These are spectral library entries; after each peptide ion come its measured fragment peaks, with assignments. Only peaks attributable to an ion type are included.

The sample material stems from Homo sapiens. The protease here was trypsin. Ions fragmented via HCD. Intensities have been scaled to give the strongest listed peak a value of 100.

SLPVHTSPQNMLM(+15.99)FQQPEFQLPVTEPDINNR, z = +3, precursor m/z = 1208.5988
120.0815 ... 3% = F immonium; 169.1338 ... 3% = PV-CO internal; 173.1295 ... 3% = a2; 175.1198 ... 3% = y1; 197.1294 ... 2% = PV internal; 227.1032 ... 11% = PE internal
257.1255 ... 3% = QQ internal; 276.1350 ... 10% = FQ internal; 374.1729 ... 10% = PEF internal; 403.2067 ... 6% = y3; 404.1945 ... 3% = FQQ internal; 427.2194 ... 2% = PVTE internal
502.2318 ... 20% = QPEF internal; 516.2928 ... 15% = y4; 577.7969 ... 6% = y10++; 615.3138 ... 13% = PEFQL internal; 635.3477 ... 2% = b6; 704.3713 ... 5% = b7-H2O
722.3810 ... 6% = b7; 728.3705 ... 56% = y6; 857.4092 ... 13% = y7; 864.4156 ... 2% = b15++; 884.9512 ... 3% = y15++; 919.9295 ... 2% = b16-NH3++
928.4454 ... 5% = b16++; 940.4655 ... 5% = y8-H2O; 958.4601 ... 22% = y8; 1137.5542 ... 2% = y10-NH3; 1154.5856 ... 100% = y10; 1216.5959 ... 11% = y20++
1267.6685 ... 13% = y11; 1305.6719 ... 5% = b12; 1395.7308 ... 6% = y12; 1452.7061 ... 7% = b13; 1542.8057 ... 5% = y13; 1768.8961 ... 15% = y15
1855.8866 ... 5% = b16; 1856.9042 ... 7% = b16 13C
Confidence in the match: 0.98

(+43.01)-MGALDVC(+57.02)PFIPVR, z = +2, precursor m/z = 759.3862
104.0535 ... 8% = M immonium; 120.0809 ... 37% = F immonium; 133.0436 ... 7% = C(cam) immonium; 147.0589 ... 5% = a1; 175.0538 ... 27% = b1; 175.1195 ... 40% = y1
201.1239 ... 5% = LD-CO internal; 229.1181 ... 6% = LD internal; 232.0751 ... 100% = b2; 242.1514 ... 8% = GAL internal; 245.1287 ... 5% = PF internal; 260.1065 ... 14% = VC(+57.02) internal
275.1188 ... 16% = a3; 300.1547 ... 6% = ALD internal; 303.1126 ... 81% = b3; 354.2148 ... 6% = y3-NH3; 357.1774 ... 22% = GALD internal; 371.2399 ... 70% = y3
405.1599 ... 7% = C(+57.02)PF internal; 416.1990 ... 9% = b4; 484.3216 ... 5% = y4; 488.2220 ... 7% = LDVC(+57.02) internal; 531.2261 ... 17% = b5; 728.4489 ... 57% = y6
888.4777 ... 64% = y7; 987.5418 ... 32% = y8; 1102.5674 ... 55% = y9; 1215.6632 ... 23% = y10; 1343.7139 ... 15% = y12
Confidence in the match: 0.99